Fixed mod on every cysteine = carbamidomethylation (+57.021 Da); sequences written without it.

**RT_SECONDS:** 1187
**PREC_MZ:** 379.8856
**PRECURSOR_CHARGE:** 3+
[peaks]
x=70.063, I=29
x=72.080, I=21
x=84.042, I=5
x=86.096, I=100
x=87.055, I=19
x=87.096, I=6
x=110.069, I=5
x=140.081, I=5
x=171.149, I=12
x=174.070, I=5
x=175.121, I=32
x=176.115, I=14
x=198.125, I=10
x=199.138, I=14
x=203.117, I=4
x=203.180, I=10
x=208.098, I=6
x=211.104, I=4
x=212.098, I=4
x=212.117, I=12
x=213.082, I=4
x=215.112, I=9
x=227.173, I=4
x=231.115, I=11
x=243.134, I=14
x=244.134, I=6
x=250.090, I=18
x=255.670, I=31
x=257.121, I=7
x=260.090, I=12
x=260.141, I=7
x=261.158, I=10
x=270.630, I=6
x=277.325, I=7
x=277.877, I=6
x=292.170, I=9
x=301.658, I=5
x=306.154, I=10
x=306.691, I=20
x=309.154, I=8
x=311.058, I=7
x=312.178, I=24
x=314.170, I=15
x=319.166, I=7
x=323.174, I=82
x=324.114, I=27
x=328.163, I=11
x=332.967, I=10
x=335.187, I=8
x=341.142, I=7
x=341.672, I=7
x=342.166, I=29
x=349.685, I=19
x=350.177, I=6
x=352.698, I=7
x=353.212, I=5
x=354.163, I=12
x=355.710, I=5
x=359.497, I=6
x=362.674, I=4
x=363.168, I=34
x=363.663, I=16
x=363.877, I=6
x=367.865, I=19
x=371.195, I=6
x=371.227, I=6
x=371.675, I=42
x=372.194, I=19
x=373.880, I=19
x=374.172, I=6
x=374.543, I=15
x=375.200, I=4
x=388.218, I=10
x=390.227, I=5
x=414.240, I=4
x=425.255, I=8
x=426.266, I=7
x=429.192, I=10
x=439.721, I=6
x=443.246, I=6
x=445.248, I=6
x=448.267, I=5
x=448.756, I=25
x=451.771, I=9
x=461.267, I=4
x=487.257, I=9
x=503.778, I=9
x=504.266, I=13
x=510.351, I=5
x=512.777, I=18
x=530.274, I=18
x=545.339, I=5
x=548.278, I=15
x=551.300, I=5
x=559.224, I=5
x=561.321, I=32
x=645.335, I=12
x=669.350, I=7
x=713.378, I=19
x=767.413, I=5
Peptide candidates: {"IEKDNLLHR": "98%"}
Chemical formula: C49H84N16O15
Theoretical neutral mass: 1136.6302 Da
Mass error: +4.2 ppm
Explained intensity: 24%
Bonds covered: 6 of 8
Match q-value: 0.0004
Neutral mass: 1136.635 Da
Fragment matches:
y(1): 175.121
y(2): 312.178
y(3): 425.255
y(6): 767.413
y(7)^2: 448.267
y(8)^2: 512.777
b(2): 243.134
b(3): 371.227
b(6): 713.378
y(6)-H2O^2: 375.200
y(8)-H2O^2: 503.778
y(8)-NH3^2: 504.266
b(3)-H2O: 353.212
precursor-H2O^3: 373.880
imm. L/I: 86.096
imm. N: 87.055
imm. H: 110.069

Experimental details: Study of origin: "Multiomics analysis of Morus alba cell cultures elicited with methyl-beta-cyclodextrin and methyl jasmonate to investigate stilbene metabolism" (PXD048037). Taxonomy: Morus alba. Lyophilized cells washed, phenol protein extraction, methanol/ammonium acetate precipitation, trypsin digestion, C18 cleanup; Agilent 1290 UHPLC with AdvanceBio Peptide mapping column, 3-40% ACN gradient, 6550 iFunnel Q-TOF, Auto MS/MS top 20, label-free. Recorded for this sample: material: suspension culture cells; extract: total protein, phenol extraction, tryptic digest; time: 24 h. The proteins were cleaved with trypsin. Mass spectrometer 6550 iFunnel Q-TOF LC/MS, fragmentation CID.